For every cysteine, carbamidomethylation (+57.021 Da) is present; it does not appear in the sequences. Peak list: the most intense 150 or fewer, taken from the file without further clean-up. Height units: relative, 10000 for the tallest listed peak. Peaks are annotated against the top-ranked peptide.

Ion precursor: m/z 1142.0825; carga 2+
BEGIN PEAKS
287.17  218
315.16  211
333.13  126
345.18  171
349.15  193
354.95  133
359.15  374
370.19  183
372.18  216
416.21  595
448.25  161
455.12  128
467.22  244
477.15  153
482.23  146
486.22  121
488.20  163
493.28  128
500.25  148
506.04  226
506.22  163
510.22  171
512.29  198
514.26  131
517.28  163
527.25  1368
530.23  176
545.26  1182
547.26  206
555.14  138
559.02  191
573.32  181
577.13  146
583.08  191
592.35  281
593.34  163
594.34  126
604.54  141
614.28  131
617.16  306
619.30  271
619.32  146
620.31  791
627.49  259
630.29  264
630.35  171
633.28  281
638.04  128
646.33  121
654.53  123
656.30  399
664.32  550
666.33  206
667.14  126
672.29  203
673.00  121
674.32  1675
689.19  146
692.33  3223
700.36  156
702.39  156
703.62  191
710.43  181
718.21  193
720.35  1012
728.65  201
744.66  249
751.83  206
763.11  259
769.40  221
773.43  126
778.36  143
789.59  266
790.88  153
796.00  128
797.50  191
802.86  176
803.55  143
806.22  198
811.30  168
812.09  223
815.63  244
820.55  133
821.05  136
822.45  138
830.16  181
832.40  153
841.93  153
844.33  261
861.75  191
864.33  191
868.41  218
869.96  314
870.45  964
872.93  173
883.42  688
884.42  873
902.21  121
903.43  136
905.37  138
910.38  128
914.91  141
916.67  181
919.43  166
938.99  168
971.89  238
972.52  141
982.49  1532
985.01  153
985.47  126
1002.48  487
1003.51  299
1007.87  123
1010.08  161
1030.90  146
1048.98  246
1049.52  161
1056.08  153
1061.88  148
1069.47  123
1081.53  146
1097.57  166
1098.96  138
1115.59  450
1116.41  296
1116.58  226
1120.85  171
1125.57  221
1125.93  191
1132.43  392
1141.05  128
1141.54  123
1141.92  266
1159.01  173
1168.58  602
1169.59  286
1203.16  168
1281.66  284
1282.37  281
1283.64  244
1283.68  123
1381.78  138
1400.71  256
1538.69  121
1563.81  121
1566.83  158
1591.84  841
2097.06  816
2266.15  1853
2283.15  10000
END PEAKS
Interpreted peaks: 619.30 y6, 720.35 y7, 883.42 y8, 982.49 y9, 1081.53 y10, 1168.58 y11, 1281.66 y12, 1591.84 y15, 869.96 y16^2, 985.01 y18^2, 2097.06 y19, 315.16 b3, 416.21 b4, 545.26 b5, 692.33 b6, 903.43 b8, 1002.48 b9, 1115.59 b10, 1563.81 b14, 527.25 b5-18, 674.32 b6-18, 985.47 b9-17, 1097.57 b10-18, 1283.64 b12-18, 287.17 a3, 2283.15 prec, 1116.58 b10+i, 1169.59 y11+i
Peptide: SVQTEFPNVISVVYTGDNVSK
Conf.: almost certain, 99%
Modifications: none | Calculated mass: 2282.1430 Da | Matched intensity: 51% | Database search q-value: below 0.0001 | Species: Schizosaccharomyces pombe | Neutral mass: 2282.150 Da | Order not shown by the fragments: S1-V2, P7-N8, G16-K21

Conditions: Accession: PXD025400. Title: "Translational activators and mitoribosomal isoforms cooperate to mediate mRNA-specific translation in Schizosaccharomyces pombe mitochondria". Material from Schizosaccharomyces pombe 927 was analysed. Sample conditions: material: mitochondria; extract: anti-cMyc immunoprecipitate. Digested with trypsin. The instrument in this experiment was timsTOF Pro.